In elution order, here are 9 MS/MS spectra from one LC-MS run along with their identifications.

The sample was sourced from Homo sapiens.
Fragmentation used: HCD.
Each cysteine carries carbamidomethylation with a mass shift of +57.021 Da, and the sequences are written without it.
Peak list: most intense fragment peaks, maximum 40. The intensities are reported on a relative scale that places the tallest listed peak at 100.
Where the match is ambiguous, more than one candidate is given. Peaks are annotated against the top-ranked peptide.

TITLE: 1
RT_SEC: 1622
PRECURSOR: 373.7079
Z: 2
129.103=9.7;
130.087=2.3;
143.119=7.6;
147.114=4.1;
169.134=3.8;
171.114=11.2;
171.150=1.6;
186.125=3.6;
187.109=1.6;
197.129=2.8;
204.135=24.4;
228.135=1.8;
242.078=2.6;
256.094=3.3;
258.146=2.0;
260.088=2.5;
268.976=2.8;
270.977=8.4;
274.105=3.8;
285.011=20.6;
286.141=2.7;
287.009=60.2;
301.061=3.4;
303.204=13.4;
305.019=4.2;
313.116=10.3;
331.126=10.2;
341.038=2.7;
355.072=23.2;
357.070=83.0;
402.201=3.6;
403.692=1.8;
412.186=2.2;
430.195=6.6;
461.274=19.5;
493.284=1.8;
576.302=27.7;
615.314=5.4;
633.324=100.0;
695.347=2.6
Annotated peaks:
| m/z | ion |
|---|---|
| 147.114 | y1 +K |
| 204.135 | y2 +G |
| 303.204 | y3 +V |
| 461.274 | y5 +SA |
| 576.302 | y6 +D |
| 633.324 | y7 +G |
| 171.114 | b2 +LG |
| 286.141 | b3 +D |
| 129.103 | y1-H2O |
| 130.087 | y1-NH3 |
| 186.125 | y2-H2O |
| 187.109 | y2-NH3 |
| 615.314 | y7-H2O |
| 143.119 | a2 |
| 258.146 | a3 |
| 228.135 | internal AVG |
| 242.078 | internal GDS-H2O |
| 256.094 | internal DSA-H2O |
| 260.088 | internal GDS |
| 274.105 | internal DSA |
| 331.126 | internal GDSA |
Likeliest peptide: LGDSAVGK
Reliability: 99%
Chemical formula: C31H55N9O12 | Calculated mass: 745.3970 Da | Error: +5.7 ppm | Order not shown by the fragments: S4-A5

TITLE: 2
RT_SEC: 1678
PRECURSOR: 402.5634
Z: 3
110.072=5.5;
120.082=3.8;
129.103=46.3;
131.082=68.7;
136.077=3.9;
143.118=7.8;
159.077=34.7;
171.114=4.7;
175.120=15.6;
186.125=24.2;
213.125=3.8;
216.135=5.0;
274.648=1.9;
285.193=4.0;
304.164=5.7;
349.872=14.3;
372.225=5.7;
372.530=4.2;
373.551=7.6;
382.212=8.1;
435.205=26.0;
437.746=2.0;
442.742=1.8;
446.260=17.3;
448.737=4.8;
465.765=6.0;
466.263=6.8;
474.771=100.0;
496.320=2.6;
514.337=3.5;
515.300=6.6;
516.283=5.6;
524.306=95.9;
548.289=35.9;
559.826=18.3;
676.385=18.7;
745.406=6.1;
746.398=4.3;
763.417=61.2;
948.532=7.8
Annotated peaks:
| m/z | ion |
|---|---|
| 175.120 | y1 +R |
| 304.164 | y2 +E |
| 435.205 | y3 +M |
| 548.289 | y4 +L |
| 274.648 | y4++ |
| 676.385 | y5 +K |
| 763.417 | y6 +S |
| 382.212 | y6++ |
| 446.260 | y7++ +K |
| 948.532 | y8 +G |
| 474.771 | y8++ |
| 524.306 | y9++ +V |
| 349.872 | y9+++ |
| 559.826 | y10++ +A |
| 373.551 | y10+++ |
| 159.077 | b2 +SA |
| 516.283 | b10++ |
| 745.406 | y6-H2O |
| 746.398 | y6-NH3 |
| 437.746 | y7-NH3++ |
| 465.765 | y8-H2O++ |
| 515.300 | y9-H2O++ |
| 131.082 | a2 |
| 143.118 | internal AV-CO |
| 171.114 | internal AV |
| 186.125 | internal GK |
| 216.135 | internal KS |
| 285.193 | internal VGK |
| 372.225 | internal VGKS |
| 466.263 | y8-H2O++ 13C |
Likeliest peptide: SAVGKSKLMER
Reliability: 99%
Chemical formula: C50H92N16O16S | Calculated mass: 1204.6598 Da | Error: +7.1 ppm | Order not shown by the fragments: none

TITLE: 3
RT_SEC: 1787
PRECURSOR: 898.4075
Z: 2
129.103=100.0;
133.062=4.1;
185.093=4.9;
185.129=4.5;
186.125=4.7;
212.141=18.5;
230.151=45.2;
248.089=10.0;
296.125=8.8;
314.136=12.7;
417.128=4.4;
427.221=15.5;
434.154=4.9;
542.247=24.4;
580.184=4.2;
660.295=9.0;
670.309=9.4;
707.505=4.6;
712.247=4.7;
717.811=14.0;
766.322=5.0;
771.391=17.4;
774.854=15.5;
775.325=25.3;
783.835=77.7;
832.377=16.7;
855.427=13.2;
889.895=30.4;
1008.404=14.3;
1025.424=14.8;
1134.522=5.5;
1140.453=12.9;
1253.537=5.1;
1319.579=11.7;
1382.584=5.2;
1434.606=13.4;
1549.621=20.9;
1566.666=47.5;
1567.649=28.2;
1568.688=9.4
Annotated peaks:
| m/z | ion |
|---|---|
| 133.062 | y1 +N |
| 248.089 | y2 +D |
| 434.154 | y4 +AD |
| 712.247 | y6 +YD |
| 1025.424 | y9 +QGK |
| 1140.453 | y10 +D |
| 1253.537 | y11 +L |
| 1382.584 | y12 +E |
| 1566.666 | y14 +PS |
| 783.835 | y14++ |
| 230.151 | b2 +TK |
| 771.391 | b7 |
| 832.377 | b15++ |
| 417.128 | y4-NH3 |
| 1008.404 | y9-NH3 |
| 775.325 | y14-NH3++ |
| 212.141 | b2-H2O |
| 889.895 | p-NH3++ |
| 185.093 | internal PS |
| 186.125 | internal GK |
| 296.125 | internal PSE-H2O |
| 314.136 | internal PSE |
| 427.221 | internal PSEL |
| 542.247 | internal PSELD |
| 670.309 | internal PSELDQ |
Likeliest peptide: TKPSELDQGKYDADDN
Reliability: 99%
Chemical formula: C74H114N20O32 | Calculated mass: 1794.7908 Da | Error: +5.4 ppm | Order not shown by the fragments: T1-K2, P3-S4, Q8-K10, Y11-D12, A13-D14

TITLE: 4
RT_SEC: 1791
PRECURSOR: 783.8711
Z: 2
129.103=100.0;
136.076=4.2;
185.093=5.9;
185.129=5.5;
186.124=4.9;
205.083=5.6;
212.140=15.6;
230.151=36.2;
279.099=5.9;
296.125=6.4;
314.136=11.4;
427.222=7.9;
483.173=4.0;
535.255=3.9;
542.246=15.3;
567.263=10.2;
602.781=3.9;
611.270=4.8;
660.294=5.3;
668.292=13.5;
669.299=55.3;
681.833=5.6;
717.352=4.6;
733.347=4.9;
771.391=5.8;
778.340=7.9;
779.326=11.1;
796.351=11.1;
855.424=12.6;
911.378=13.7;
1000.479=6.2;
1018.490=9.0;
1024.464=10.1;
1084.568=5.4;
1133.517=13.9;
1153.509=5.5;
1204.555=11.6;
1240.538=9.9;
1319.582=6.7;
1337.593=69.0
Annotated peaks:
| m/z | ion |
|---|---|
| 205.083 | y2 +AD |
| 483.173 | y4 +YD |
| 611.270 | y5 +K |
| 668.292 | y6 +G |
| 796.351 | y7 +Q |
| 911.378 | y8 +D |
| 1024.464 | y9 +L |
| 1153.509 | y10 +E |
| 1240.538 | y11 +S |
| 1337.593 | y12 +P |
| 669.299 | y12++ |
| 733.347 | y13++ +K |
| 230.151 | b2 +TK |
| 771.391 | b7 |
| 1084.568 | b10 +QGK |
| 681.833 | b12++ +YD |
| 717.352 | b13++ +A |
| 778.340 | y7-H2O |
| 779.326 | y7-NH3 |
| 1319.582 | y12-H2O |
| 660.294 | y12-H2O++ |
| 212.140 | b2-H2O |
| 185.093 | internal PS |
| 186.124 | internal GK |
| 279.099 | internal YD |
| 296.125 | internal PSE-H2O |
| 314.136 | internal PSE |
| 427.222 | internal PSEL |
| 542.246 | internal PSELD |
| 136.076 | imm Y |
Likeliest peptide: TKPSELDQGKYDAD
Reliability: 99%
Chemical formula: C66H103N17O27 | Calculated mass: 1565.7209 Da | Error: +4.3 ppm | Order not shown by the fragments: Y11-D12

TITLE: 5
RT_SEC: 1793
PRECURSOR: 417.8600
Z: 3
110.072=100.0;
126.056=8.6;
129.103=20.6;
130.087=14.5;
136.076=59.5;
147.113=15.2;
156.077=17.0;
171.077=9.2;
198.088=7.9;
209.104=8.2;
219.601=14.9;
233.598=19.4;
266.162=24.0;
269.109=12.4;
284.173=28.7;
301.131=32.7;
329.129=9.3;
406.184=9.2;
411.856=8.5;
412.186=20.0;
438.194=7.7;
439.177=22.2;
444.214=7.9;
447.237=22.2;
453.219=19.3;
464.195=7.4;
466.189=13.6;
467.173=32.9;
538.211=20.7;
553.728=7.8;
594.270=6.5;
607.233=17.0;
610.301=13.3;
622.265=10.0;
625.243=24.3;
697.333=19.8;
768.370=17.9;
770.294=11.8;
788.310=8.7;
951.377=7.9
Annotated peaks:
| m/z | ion |
|---|---|
| 147.113 | y1 +K |
| 284.173 | y2 +H |
| 447.237 | y3 +Y |
| 610.301 | y4 +Y |
| 697.333 | y5 +S |
| 768.370 | y6 +A |
| 453.219 | y7++ +H |
| 129.103 | y1-H2O |
| 130.087 | y1-NH3 |
| 266.162 | y2-H2O |
| 444.214 | y7-H2O++ |
| 198.088 | b2-H2O |
| 329.129 | b3-H2O |
| 466.189 | b4-H2O |
| 467.173 | b4-NH3 |
| 233.598 | b4-H2O++ |
| 538.211 | b5-NH3 |
| 625.243 | b6-NH3 |
| 788.310 | b7-NH3 |
| 951.377 | b8-NH3 |
| 411.856 | p-H2O+++ |
| 412.186 | p-NH3+++ |
| 209.104 | internal HA |
| 269.109 | internal MH |
| 301.131 | internal YH |
| 464.195 | internal YYH |
| 110.072 | imm H |
| 136.076 | imm Y |
Likeliest peptide: QSMHASYYHK
Reliability: 99%
Chemical formula: C55H78N16O16S | Calculated mass: 1250.5502 Da | Error: +6.3 ppm | Order not shown by the fragments: Q1-M3

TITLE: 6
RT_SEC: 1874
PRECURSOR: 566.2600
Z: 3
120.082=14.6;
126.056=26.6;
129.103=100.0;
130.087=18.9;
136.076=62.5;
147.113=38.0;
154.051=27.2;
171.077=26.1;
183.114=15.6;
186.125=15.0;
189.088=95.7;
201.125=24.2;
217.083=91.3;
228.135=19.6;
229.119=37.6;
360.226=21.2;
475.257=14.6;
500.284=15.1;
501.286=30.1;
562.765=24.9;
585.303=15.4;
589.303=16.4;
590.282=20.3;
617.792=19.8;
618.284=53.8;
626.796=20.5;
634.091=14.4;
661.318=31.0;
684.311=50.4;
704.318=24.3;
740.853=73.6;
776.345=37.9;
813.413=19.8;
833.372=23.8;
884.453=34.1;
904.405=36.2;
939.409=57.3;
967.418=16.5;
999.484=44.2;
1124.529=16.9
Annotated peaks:
| m/z | ion |
|---|---|
| 147.113 | y1 +K |
| 360.226 | y3 +NV |
| 475.257 | y4 +D |
| 590.282 | y5 +D |
| 661.318 | y6 +A |
| 776.345 | y7 +D |
| 939.409 | y8 +Y |
| 1124.529 | y10 +GK |
| 562.765 | y10++ |
| 626.796 | y11++ +Q |
| 684.311 | y12++ +D |
| 740.853 | y13++ +L |
| 217.083 | b2 +SE |
| 129.103 | y1-H2O |
| 130.087 | y1-NH3 |
| 617.792 | y11-H2O++ |
| 618.284 | y11-NH3++ |
| 904.405 | b8-NH3 |
| 189.088 | a2 |
| 186.125 | internal GK |
| 201.125 | internal LD-CO |
| 229.119 | internal LD |
| 136.076 | imm Y |
Likeliest peptide: SELDQGKYDADDNVK
Reliability: 90%
Chemical formula: C70H109N19O30 | Calculated mass: 1695.7588 Da | Error: -0.4 ppm | Order not shown by the fragments: S1-E2, G6-K7, N13-V14

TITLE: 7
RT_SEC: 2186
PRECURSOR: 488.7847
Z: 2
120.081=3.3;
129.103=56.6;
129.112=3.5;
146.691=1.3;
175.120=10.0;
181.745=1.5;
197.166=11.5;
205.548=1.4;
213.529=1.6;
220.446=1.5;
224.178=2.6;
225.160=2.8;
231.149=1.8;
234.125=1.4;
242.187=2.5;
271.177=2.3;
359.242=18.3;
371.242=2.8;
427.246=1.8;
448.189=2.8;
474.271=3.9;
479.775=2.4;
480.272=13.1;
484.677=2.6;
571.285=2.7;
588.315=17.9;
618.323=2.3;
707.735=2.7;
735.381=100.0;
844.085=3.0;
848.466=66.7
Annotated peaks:
| m/z | ion |
|---|---|
| 175.120 | y1 +R |
| 359.242 | y3 +AI |
| 474.271 | y4 +D |
| 588.315 | y5 +N |
| 735.381 | y6 +F |
| 848.466 | y7 +L |
| 242.187 | b2 +KL |
| 618.323 | b5 +FND |
| 271.177 | y2-NH3 |
| 571.285 | y5-NH3 |
| 224.178 | b2-H2O |
| 225.160 | b2-NH3 |
| 371.242 | b3-H2O |
| 479.775 | p-H2O++ |
| 480.272 | p-NH3++ |
| 120.081 | imm F |
Likeliest peptide: KLFNDAIR
Reliability: 99%
Chemical formula: C44H73N13O12 | Calculated mass: 975.5502 Da | Error: +4.8 ppm | Order not shown by the fragments: A6-I7

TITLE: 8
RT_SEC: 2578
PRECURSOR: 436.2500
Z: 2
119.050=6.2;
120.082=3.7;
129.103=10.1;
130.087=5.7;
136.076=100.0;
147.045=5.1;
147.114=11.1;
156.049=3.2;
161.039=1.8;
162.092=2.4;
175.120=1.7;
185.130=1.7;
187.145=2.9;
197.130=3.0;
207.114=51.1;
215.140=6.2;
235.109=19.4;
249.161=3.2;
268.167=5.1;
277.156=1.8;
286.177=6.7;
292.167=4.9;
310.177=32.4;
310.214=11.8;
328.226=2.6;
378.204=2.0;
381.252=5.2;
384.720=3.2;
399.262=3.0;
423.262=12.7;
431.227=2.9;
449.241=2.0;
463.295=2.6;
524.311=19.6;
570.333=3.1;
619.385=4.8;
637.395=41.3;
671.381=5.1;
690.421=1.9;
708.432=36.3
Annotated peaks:
| m/z | ion |
|---|---|
| 147.114 | y1 +K |
| 310.177 | y2 +Y |
| 423.262 | y3 +L |
| 524.311 | y4 +T |
| 637.395 | y5 +L |
| 708.432 | y6 +A |
| 235.109 | b2 +YA |
| 449.241 | b4 +LT |
| 129.103 | y1-H2O |
| 130.087 | y1-NH3 |
| 292.167 | y2-H2O |
| 619.385 | y5-H2O |
| 690.421 | y6-H2O |
| 431.227 | b4-H2O |
| 207.114 | a2 |
| 185.130 | internal AL |
| 187.145 | internal LT-CO |
| 197.130 | internal LT-H2O |
| 215.140 | internal LT |
| 249.161 | internal LY-CO |
| 268.167 | internal ALT-H2O |
| 277.156 | internal LY |
| 286.177 | internal ALT |
| 310.214 | internal LTL-H2O |
| 328.226 | internal LTL |
| 378.204 | internal TLY |
| 399.262 | internal ALTL |
| 136.076 | imm Y |
Likeliest peptide: YALTLYK
Reliability: 99%
Chemical formula: C43H66N8O11 | Calculated mass: 870.4851 Da | Error: +0.4 ppm | Order not shown by the fragments: none

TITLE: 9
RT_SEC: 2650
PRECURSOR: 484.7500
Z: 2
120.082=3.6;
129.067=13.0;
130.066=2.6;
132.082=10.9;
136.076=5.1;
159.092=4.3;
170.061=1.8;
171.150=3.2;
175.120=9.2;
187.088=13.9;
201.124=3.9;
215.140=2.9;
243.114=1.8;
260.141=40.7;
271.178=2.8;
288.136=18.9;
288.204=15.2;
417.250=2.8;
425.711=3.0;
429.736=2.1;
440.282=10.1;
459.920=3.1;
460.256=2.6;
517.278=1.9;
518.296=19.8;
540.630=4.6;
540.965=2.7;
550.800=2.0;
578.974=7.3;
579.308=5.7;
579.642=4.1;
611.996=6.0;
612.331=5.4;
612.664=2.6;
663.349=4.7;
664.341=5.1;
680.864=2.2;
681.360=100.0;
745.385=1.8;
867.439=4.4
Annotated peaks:
| m/z | ion |
|---|---|
| 175.120 | y1 +R |
| 288.204 | y2 +L |
| 417.250 | y3 +E |
| 518.296 | y4 +T |
| 681.360 | y5 +Y |
| 867.439 | y6 +W |
| 288.136 | b2 +TW |
| 271.178 | y2-NH3 |
| 663.349 | y5-H2O |
| 425.711 | y6-NH3++ |
| 260.141 | a2 |
| 136.076 | imm Y |
| 159.092 | imm W |
Likeliest peptide: TWYTELR
Reliability: 99%
Chemical formula: C45H65N11O13 | Calculated mass: 967.4763 Da | Error: +9.4 ppm | Order not shown by the fragments: none